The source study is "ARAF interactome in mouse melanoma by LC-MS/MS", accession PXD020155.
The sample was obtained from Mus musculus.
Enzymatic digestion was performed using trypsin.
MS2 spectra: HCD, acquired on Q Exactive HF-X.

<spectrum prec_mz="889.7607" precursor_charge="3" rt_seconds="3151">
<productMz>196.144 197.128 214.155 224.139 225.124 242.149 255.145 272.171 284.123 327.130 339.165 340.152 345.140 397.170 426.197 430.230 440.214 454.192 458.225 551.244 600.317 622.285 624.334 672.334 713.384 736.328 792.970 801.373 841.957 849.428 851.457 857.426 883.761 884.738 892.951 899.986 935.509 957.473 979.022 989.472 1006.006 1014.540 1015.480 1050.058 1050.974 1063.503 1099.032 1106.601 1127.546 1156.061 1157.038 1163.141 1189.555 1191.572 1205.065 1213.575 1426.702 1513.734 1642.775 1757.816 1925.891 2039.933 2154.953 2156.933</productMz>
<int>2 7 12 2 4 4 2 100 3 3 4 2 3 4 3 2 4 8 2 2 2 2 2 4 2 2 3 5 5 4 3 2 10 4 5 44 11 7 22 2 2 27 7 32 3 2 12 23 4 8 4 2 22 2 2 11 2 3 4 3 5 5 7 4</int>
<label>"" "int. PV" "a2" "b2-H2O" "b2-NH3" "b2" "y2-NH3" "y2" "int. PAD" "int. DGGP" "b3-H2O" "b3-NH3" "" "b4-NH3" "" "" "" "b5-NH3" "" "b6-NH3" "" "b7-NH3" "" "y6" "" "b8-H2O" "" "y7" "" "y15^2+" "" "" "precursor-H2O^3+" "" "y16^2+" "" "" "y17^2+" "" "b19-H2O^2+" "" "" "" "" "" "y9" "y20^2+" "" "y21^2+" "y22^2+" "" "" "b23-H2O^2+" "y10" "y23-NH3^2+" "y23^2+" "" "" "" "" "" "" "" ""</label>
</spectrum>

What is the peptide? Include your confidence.
QLDGGPADESGPRPVQYVESTPDPR 0.99

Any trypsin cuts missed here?
No, none.